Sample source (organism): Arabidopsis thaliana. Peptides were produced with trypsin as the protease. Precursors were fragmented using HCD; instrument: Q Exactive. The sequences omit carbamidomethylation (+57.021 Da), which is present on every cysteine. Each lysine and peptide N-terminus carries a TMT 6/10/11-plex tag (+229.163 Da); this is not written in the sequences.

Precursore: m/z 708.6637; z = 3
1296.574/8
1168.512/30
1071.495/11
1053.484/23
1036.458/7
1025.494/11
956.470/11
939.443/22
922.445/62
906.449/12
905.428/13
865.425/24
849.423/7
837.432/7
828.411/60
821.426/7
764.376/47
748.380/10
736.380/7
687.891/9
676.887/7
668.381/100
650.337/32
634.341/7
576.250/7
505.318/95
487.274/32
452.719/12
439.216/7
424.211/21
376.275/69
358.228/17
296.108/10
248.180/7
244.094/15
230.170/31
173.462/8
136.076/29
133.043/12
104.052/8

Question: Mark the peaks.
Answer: 376.275 y1 +K, 505.318 y2 +E, 668.381 y3 +Y, 828.411 y4 +C, 956.470 y5 +Q, 1071.495 y6 +D, 358.228 b1 +Q, 487.274 b2 +E, 650.337 b3 +Y, 764.376 b4 +N, 865.425 b5 +T, 922.445 b6 +G, 1053.484 b7 +M, 1168.512 b8 +D, 1296.574 b9 +Q, 939.443 y5-NH3, 1036.458 b7-NH3, 736.380 a4, 837.432 a5, 1025.494 a7, 244.094 internal DQ, 104.052 immonium M, 133.043 immonium C(cam), 136.076 immonium Y, 230.170 tag ion

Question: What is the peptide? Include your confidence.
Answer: QEYNTGMDQCYEK
Certainty: 99%

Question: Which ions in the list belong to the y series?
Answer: y1, y2, y3, y4, y5 and y6.

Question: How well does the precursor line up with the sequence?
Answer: The error is -0.6 ppm relative to the theoretical m/z of 708.6641.